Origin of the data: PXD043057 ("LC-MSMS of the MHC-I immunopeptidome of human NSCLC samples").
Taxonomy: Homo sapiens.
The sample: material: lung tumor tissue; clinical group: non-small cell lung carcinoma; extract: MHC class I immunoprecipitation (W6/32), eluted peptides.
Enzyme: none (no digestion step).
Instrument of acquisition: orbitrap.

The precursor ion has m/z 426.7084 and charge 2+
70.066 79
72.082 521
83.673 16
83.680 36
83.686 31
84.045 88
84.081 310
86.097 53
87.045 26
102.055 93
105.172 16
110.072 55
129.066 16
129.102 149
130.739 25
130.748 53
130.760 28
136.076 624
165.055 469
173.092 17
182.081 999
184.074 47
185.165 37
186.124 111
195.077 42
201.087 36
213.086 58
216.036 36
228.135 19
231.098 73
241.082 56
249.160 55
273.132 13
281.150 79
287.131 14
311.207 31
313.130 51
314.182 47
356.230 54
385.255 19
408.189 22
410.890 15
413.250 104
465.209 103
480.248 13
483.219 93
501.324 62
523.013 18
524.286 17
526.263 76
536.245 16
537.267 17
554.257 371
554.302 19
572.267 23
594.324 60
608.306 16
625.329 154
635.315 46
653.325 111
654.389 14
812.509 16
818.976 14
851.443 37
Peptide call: EEGKGAVY
Confidence in the match: good, 90%
Molecular formula: C37H57N9O14
Calculated mass: 851.4025 Da
Precursor mass error: -0.3 ppm
Explained intensity: 62%
Bond coverage: 3 of 7
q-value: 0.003
Protein's organism: Homo sapiens
Stretches of unproven order: G3-A6
What each peak is: 182.081: y1; 281.150: y2; 594.324: y6; 572.267: b6; 241.082: b2-H2O; 483.219: b5-H2O; 554.257: b6-H2O; 653.325: b7-H2O; 102.055: a1; 231.098: a2; 129.066: internal GA; 186.124: internal GK; 228.135: internal GAV; 314.182: internal GKGA; 356.230: internal KGAV; 72.082: imm(V); 84.045: imm(E-H2O); 84.081: imm(K-NH3); 136.076: imm(Y)